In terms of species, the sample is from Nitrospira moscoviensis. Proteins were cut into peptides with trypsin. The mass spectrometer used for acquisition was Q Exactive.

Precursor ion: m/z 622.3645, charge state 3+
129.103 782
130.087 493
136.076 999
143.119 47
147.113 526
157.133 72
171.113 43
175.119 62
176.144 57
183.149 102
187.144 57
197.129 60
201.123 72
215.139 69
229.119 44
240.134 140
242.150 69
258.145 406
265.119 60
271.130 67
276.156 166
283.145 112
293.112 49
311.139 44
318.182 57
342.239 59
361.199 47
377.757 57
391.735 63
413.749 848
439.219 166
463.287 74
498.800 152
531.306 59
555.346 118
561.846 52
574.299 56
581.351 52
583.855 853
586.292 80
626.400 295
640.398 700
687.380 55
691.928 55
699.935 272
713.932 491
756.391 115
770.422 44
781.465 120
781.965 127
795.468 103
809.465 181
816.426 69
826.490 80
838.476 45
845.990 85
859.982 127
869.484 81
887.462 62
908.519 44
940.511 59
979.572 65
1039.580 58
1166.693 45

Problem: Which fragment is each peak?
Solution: Imm-Y (136.076), b11²⁺ (583.855), b7²⁺ (413.749), y1-H2O (129.103), b12²⁺ (640.398), y1 (147.113), y1-NH3 (130.087), b13²⁺ (713.932), y2-H2O (258.145), b7-NH3 (809.465), y2 (276.156), y3 (439.219), b9²⁺ (498.800), b15²⁺ (859.982), b10²⁺ (555.346), y6 (756.391), int. FY-CO (283.145), b14²⁺ (795.468), y7 (869.484), b7 (826.490), y4 (586.292), b8²⁺ (463.287), int. LD-CO (201.123), int. ALG (242.150), b9-NH3 (979.572), int. YE-CO (265.119), y8 (940.511), y9 (1039.580), int. GLF (318.182), b5-NH3 (581.351), int. YE (293.112), int. VA-CO (143.119), b11 (1166.693), b8-NH3 (908.519), int. LD (229.119), int. FY (311.139), int. VA (171.113)

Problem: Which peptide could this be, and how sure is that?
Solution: TRRALLDVALGLFYEK (prob. 0.99)